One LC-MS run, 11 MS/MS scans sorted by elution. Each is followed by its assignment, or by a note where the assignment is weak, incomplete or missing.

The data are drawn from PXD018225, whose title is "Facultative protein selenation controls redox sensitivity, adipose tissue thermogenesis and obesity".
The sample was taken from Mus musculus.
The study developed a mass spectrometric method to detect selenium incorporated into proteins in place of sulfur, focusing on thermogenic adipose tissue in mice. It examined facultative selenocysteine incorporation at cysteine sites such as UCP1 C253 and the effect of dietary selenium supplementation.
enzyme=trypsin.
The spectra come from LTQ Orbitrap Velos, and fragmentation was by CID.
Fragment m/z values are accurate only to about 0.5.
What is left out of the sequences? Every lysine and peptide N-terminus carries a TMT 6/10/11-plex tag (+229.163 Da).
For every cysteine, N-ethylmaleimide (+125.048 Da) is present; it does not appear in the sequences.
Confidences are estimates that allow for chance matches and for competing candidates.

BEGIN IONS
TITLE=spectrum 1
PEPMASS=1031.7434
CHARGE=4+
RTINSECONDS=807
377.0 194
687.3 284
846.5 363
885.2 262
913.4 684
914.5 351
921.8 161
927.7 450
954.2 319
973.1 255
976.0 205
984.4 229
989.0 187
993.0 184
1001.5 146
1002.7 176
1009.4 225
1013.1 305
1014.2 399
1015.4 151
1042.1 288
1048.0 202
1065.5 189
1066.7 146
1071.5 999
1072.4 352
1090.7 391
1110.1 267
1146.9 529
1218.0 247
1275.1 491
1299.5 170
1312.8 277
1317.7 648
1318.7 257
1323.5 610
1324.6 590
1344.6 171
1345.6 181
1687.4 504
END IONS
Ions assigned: 687.3 = y6 | 913.4 = y8 | 984.4 = y9 | 1071.5 = y10 | 1344.6 = y13 | 973.1 = y16^2 | 1218.0 = y21^2 | 1275.1 = y22^2 | 1687.4 = y28^2 | 954.2 = b14^2 | 1090.7 = b17^2 | 927.7 = b20^3 | 1146.9 = b27^3 | 1072.4 = y10 iso1 | 1345.6 = y13 iso1
Top hit: GPPRNYQQNYQN(deam)SESGEKNEGSESAPEGQAQQR (30%); else GPPRNYQQNYQNSESGEKN(deam)EGSESAPEGQAQQR (15%); else GPPRNYQQN(deam)YQNSESGEKNEGSESAPEGQAQQR (10%); else GPPRN(deam)YQQNYQNSESGEKNEGSESAPEGQAQQR (5%)
These differ only in where the modification sits.

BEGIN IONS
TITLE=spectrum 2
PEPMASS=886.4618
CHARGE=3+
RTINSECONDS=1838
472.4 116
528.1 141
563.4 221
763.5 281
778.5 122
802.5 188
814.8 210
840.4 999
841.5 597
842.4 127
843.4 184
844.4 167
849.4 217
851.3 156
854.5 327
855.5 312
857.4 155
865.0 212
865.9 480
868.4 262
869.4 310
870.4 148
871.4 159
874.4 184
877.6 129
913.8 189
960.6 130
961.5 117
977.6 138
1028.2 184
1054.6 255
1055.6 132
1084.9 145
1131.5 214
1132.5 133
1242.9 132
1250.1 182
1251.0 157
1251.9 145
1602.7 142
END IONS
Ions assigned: 960.6 = y9 | 1131.5 = y11 | 1602.7 = y16 | 865.9 = y17^2 | 528.1 = b6^2 | 849.4 = b13^2 | 913.8 = b14^2 | 977.6 = b15^2 | 1028.2 = b16^2 | 1084.9 = b17^2 | 763.5 = b4 or b11^2 | 840.4 = b13-18^2 or b13-17^2 | 1054.6 = b6 or y20^2
Top hit: YRITYQPSTGEGNEQTITVGGR with an M+1 precursor (90%)

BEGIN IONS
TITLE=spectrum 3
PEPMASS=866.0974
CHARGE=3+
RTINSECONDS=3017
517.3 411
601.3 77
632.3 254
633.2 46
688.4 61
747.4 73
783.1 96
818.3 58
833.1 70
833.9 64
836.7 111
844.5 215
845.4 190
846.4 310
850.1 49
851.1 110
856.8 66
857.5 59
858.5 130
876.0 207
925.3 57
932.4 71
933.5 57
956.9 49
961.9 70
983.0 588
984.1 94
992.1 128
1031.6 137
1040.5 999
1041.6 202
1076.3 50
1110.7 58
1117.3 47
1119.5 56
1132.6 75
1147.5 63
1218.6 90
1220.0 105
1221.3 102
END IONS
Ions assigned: 517.3 = y5 | 632.3 = y6 | 747.4 = y7 | 846.4 = y8 | 688.4 = b4 | 818.3 = b12^2 | 876.0 = b13^2 | 983.0 = b15^2 | 1040.5 = b16^2 | 1076.3 = b17^2 | 858.5 = b6-18 | 1031.6 = b16-18^2 | 633.2 = y6 iso1
Top hit: EEAESTLQSFRQDVDN(deam)ASLAR (99%)

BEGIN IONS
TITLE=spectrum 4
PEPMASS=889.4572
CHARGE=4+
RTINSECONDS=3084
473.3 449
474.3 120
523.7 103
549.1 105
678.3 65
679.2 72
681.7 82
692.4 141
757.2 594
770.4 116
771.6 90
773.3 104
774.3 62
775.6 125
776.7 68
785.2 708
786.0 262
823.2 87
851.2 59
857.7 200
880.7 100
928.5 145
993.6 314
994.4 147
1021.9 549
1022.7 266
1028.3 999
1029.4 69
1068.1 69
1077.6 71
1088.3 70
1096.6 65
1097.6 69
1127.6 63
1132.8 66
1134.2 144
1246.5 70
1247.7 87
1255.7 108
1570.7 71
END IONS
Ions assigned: 473.3 = y2 | 785.2 = y10^2 | 1021.9 = y14^2 | 681.7 = y14^3 | 770.4 = y16^3 | 823.2 = y18^3 | 773.3 = b4 | 1088.3 = b6 | 1246.5 = b8 | 692.4 = b9^2 | 757.2 = b10^2 | 993.6 = b14^2 | 1134.2 = b17^2 | 474.3 = y2 iso1 | 774.3 = b4 iso1
Top hit: TVCDWETGHEPFNDPALRGEKDPK with an M+1 precursor (25%); else TVCDWETGHEPFN(deam)DPALRGEKDPK (25%); else TVCDWETGHEPFNDPALR(cit)GEKDPK (20%)

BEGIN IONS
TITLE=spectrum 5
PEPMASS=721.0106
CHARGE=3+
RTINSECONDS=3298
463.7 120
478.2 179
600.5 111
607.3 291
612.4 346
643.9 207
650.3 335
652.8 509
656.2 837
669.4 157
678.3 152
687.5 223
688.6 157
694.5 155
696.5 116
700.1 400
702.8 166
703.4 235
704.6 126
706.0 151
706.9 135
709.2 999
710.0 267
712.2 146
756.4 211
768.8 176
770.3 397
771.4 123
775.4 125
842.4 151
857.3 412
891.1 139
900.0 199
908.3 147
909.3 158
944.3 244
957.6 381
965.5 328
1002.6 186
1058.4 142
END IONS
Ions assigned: 702.8 = y11^2 | 612.4 = b4 | 669.4 = b5 | 756.4 = b6 | 600.5 = b9^2 | 643.9 = b10^2 | 687.5 = b11^2 | 768.8 = b12^2 | 891.1 = b14^2
Top hit: VGLIGSCTNSSYEDM(ox)GR with an M+2 precursor (60%)

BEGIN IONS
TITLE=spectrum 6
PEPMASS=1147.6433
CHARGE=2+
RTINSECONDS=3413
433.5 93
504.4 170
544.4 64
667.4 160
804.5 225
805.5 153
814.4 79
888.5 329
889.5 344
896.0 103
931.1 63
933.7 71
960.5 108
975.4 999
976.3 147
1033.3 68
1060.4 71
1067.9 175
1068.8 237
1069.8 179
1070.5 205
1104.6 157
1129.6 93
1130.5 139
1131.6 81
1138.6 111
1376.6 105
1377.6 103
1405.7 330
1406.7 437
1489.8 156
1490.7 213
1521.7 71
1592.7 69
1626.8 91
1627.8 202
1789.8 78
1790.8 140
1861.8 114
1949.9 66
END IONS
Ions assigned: 433.5 = y2 | 504.4 = y3 | 667.4 = y4 | 804.5 = y5 | 1405.7 = y9 | 975.4 = y12^2 | 888.5 = b4 | 1376.6 = b7 | 1489.8 = b8 | 1626.8 = b9 | 814.4 = b9^2 | 1789.8 = b10 | 931.1 = b11^2 | 1377.6 = b7 iso1
Top hit: DKADFCIIHYAGK with an M+1 precursor (99%)

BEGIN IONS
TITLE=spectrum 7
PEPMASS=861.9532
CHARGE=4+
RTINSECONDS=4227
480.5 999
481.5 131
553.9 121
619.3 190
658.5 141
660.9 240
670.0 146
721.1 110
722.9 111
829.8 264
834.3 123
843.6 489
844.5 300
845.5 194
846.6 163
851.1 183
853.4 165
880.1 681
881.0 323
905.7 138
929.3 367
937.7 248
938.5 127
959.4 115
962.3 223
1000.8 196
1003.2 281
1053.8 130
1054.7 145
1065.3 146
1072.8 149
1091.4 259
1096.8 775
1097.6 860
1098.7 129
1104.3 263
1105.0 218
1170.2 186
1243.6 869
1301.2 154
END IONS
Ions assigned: 658.5 = y10^2 | 880.1 = y14^2 | 937.7 = y15^2 | 1003.2 = y16^2 | 1053.8 = y17^2 | 1104.3 = y18^2 | 959.4 = b4 | 480.5 = b4^2 | 553.9 = b5^2 | 619.3 = b6^2 | 670.0 = b7^2 | 843.6 = b10^2 | 1000.8 = b13^2 | 1065.3 = b14^2
Top hit: KQEDFMTTMDANEEKINAVVETGR with an M+1 precursor (90%)

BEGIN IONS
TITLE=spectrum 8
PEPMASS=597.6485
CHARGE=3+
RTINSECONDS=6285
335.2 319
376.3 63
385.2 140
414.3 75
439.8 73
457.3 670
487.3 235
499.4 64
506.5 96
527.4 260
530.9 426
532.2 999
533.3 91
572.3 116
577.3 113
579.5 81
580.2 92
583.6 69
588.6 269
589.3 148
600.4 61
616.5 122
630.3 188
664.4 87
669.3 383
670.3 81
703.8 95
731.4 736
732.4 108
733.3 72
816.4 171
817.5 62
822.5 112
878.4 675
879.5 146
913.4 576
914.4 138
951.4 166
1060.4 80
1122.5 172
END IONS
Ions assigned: 385.2 = y3 | 532.2 = y4 | 669.3 = y5 | 335.2 = y5^2 | 816.4 = y6 | 913.4 = y7 | 457.3 = y7^2 | 1060.4 = y8 | 530.9 = y8^2 | 487.3 = b2 | 600.4 = b3 | 731.4 = b4 | 878.4 = b5 | 439.8 = b5^2 | 1122.5 = b7 | 630.3 = b8^2 | 703.8 = b9^2 | 572.3 = a3 | 533.3 = y4 iso1 | 670.3 = y5 iso1 | 732.4 = b4 iso1 | 817.5 = y6 iso1 | 879.5 = b5 iso1 | 914.4 = y7 iso1
Top hit: EQLMFPFHFLD(-h2o)R (85%)

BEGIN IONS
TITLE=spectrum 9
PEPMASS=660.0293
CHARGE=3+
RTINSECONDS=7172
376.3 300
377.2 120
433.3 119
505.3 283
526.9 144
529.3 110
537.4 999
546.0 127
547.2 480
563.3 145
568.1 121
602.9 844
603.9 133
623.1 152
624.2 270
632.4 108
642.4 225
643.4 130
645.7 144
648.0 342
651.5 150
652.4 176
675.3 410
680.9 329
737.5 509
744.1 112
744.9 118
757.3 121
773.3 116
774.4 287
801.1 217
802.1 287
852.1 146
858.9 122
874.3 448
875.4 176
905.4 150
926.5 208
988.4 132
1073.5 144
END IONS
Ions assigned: 547.2 = y5 | 675.3 = y6 | 774.4 = y7 | 905.4 = y8 | 526.9 = y9^2 | 926.5 = b7 | 1073.5 = b8 | 537.4 = b8^2 | 602.9 = b9^2 | 652.4 = b10^2 | 858.9 = b14^2 | 757.3 = y7-17
Top hit: IVGDLAQFMVQN(deam)GLSR (30%); else IVGDLAQFMVQ(deam)NGLSR (5%)
These differ only in where the modification sits.

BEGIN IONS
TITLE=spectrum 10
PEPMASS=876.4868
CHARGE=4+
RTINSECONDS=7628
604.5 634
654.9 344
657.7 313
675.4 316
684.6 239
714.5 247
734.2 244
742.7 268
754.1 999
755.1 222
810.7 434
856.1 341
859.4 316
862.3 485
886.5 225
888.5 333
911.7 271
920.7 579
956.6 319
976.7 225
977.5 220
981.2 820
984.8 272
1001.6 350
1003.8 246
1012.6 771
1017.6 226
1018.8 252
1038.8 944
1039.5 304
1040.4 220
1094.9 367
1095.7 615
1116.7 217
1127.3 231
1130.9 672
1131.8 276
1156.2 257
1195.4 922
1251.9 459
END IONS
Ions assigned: 742.7 = y4 | 810.7 = y12^2 | 981.2 = y14^2 | 1038.8 = y15^2 | 1094.9 = y16^2 | 1130.9 = y17^2 | 1195.4 = y18^2 | 1251.9 = y19^2 | 888.5 = b8 | 1001.6 = b9 | 714.5 = b13^2 | 754.1 = y11^2 or y17^3
Top hit: D(-h2o)GSASGTTLLEALDCILPPTRPTDKPLR (15%); else DGSAS(-h2o)GTTLLEALDCILPPTRPTDKPLR (5%); else DGS(-h2o)ASGTTLLEALDCILPPTRPTDKPLR (5%); else DGSASGT(-h2o)TLLEALDCILPPTRPTDKPLR (5%)
These differ only in where the modification sits.

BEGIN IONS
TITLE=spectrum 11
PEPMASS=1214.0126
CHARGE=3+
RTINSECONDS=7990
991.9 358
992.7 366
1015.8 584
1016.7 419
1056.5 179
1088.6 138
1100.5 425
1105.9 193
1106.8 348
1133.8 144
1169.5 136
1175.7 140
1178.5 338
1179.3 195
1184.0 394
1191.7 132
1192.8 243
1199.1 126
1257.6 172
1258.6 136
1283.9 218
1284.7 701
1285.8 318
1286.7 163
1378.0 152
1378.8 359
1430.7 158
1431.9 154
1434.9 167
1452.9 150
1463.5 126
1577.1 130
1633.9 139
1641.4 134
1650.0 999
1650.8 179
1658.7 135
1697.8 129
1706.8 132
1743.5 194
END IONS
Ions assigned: 1284.7 = y9 | 991.9 = y13^2 | 1105.9 = y15^2 | 1283.9 = y19^2 | 1378.0 = y21^2 | 1178.5 = b18^2 | 1056.5 = b8-17 | 1285.8 = y9 iso1
Top hit: LPQFGISTPGSDLDINIKGPQVCGELK with an M+1 precursor (30%); else LPQ(deam)FGISTPGSDLDINIKGPQVCGELK (5%)
The 1 Da shift has two readings: isotope or deamidation.